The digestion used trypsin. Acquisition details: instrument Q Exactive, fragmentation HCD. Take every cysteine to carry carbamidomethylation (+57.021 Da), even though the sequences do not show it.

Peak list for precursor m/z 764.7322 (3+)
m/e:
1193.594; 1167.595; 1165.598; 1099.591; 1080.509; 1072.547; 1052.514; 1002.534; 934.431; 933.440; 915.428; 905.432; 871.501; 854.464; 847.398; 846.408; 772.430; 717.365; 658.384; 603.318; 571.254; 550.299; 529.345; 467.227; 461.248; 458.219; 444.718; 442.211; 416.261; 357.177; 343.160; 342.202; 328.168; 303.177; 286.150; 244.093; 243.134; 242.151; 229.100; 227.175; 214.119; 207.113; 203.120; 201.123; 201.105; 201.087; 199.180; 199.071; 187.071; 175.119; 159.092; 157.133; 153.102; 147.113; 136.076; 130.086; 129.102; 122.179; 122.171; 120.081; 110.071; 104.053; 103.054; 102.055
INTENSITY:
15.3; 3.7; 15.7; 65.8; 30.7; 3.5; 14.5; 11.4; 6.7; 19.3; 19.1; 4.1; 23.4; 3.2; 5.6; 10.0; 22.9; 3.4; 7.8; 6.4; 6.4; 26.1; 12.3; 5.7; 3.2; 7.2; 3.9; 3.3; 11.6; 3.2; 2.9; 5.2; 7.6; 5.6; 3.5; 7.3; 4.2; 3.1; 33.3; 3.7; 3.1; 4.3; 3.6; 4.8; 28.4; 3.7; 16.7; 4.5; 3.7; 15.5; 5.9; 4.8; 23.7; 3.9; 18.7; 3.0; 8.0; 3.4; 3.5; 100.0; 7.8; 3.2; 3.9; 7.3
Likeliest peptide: RFGLEGGESFIPMVNEIIQR (0.99)
Precursor mass error: +0.7 ppm | Share of listed intensity explained: 81% | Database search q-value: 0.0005 | Neutral mass: 2291.175 Da | Residues whose order the peaks leave open: R1-E5
Explained peaks:
175.12: y1
303.18: y2
416.26: y3
529.35: y4
658.38: y5
772.43: y6
871.50: y7
1002.53: y8
1099.59: y9
550.30: y9^2
603.32: b5
717.37: b7
846.41: b8
933.44: b9
467.23: b9^2
1080.51: b10
1193.59: b11
286.15: y2-NH3
854.46: y7-NH3
915.43: b9-H2O
458.22: b9-H2O^2
1052.51: a10
1165.60: a11
187.07: int. EG
199.18: int. II-CO
201.11: int. PM-CO
214.12: int. VN
227.18: int. II
229.10: int. PM
242.15: int. IQ
243.13: int. LE
244.09: int. NE
328.17: int. PMV
343.16: int. VNE
357.18: int. NEI
442.21: int. PMVN
571.25: int. PMVNE
102.06: imm. E
104.05: imm. M
120.08: imm. F